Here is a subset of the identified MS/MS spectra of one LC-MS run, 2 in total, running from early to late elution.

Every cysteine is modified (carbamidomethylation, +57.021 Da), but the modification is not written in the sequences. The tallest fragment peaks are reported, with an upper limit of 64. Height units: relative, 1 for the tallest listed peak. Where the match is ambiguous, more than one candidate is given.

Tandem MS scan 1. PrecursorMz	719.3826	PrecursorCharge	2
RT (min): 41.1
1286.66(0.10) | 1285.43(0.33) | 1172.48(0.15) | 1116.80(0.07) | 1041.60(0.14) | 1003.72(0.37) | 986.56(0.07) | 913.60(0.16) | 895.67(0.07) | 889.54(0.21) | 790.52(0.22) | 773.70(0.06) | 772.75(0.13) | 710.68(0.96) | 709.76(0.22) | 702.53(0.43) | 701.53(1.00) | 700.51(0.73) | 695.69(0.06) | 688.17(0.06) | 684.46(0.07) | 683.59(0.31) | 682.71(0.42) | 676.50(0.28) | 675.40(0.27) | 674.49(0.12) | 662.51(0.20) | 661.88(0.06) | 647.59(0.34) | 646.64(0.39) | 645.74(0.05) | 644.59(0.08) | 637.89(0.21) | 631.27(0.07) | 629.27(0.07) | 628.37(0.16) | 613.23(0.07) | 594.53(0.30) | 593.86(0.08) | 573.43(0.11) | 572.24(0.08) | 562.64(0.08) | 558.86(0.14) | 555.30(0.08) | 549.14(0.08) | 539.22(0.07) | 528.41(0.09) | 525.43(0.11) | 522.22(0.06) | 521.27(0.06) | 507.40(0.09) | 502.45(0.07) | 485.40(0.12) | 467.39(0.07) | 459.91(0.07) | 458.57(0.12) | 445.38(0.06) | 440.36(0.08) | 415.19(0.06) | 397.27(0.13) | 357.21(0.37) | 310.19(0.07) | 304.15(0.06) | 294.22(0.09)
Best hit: YSALNVQHQMLK(+6) - 0.99
PTMs: a heavy SILAC label on K12; Calculated monoisotopic mass: 1436.7541 Da; Matched intensity: 35%; Stretches of unproven order: L11-K12
Peak assignments:
  294.22 a_3
  304.15 b_3-H2O
  397.27 y_3
  445.38 y_7^2
  502.45 y_8^2
  507.40 y_4-H2O
  525.43 y_4
  549.14 b_5
  558.86 y_9^2
  594.53 y_10^2
  631.27 b_6-NH3
  637.89 y_11^2
  662.51 y_5
  710.68 prec-H2O^2
  790.52 y_6
  889.54 y_7
  895.67 b_8-H2O
  913.60 b_8
  986.56 y_8-NH3
  1003.72 y_8
  1041.60 b_9
  1116.80 y_9
  1172.48 b_10

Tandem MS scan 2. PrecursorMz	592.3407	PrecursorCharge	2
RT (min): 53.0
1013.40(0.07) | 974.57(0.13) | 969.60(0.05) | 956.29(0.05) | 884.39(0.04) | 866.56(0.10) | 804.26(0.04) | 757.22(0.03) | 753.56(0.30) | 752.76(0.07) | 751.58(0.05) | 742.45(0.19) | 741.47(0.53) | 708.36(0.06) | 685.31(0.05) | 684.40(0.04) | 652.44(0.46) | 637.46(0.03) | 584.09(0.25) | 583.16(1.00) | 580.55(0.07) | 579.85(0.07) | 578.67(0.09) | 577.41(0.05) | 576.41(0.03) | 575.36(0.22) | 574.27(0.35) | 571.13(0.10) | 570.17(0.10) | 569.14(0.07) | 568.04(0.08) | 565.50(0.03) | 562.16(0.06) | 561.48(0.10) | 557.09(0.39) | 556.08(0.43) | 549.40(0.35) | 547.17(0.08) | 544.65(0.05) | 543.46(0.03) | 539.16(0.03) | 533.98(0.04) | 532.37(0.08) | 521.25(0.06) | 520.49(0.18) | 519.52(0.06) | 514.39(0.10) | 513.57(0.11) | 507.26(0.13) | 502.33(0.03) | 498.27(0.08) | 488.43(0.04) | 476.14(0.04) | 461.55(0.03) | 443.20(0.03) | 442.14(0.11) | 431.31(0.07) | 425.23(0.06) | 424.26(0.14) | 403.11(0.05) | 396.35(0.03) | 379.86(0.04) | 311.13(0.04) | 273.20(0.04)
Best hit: VAFITGGGTGLGK(+6) - 0.99
PTMs: a heavy SILAC label on K13; Calculated monoisotopic mass: 1182.6704 Da; Matched intensity: 29%; Stretches of unproven order: V1-A2, G6-L11, G12-K13
Peak assignments:
  431.31 b_4
  507.26 y_11^2
  532.37 b_5
  577.41 y_7-H2O
  583.16 prec-H2O^2
  652.44 y_8
  753.56 y_9
  866.56 y_10
  974.57 b_11

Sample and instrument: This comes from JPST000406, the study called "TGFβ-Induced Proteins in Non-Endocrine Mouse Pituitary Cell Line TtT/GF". Sample origin: Mus musculus. The sample: strain: TtT/GF; material: cultured cells; silac mix: vehicle (light) and TGFβ (heavy); fraction: fraction 21. Digestion was done with trypsin. Analysis was carried out on LTQ Orbitrap. Fragment masses are of low resolution, good to about 0.5 m/z.